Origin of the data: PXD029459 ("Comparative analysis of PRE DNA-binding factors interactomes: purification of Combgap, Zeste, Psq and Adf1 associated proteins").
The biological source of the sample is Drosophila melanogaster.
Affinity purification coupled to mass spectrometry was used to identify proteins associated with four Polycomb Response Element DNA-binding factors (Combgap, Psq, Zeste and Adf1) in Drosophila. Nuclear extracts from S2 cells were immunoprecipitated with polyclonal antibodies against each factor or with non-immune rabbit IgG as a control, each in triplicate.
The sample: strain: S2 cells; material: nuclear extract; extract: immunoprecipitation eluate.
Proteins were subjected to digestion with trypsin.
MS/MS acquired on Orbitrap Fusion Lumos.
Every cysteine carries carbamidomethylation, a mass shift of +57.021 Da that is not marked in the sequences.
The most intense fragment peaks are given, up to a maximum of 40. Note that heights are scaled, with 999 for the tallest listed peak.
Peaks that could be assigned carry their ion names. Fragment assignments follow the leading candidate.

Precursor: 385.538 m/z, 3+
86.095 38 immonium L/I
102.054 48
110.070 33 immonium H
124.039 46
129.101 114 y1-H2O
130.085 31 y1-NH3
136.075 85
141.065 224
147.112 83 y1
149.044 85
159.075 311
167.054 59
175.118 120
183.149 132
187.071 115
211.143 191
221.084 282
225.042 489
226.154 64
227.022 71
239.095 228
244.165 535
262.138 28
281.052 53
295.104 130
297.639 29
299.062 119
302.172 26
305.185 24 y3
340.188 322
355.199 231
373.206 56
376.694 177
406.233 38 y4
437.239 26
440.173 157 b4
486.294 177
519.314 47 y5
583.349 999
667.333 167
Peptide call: HAACPVLTGTK
P(correct): 90%
Next best: none
Matched intensity: 9%
Backbone bonds with an ion: 5 of 10
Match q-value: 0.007
Protein match: procollagen-proline 4-dioxygenase (PH4alphaEFB, Q9VA69)
Position in protein: 511-521
Measured neutral mass: 1153.592 Da
Order not fixed by the main ion series: H1-C4, P5-V6, G9-T10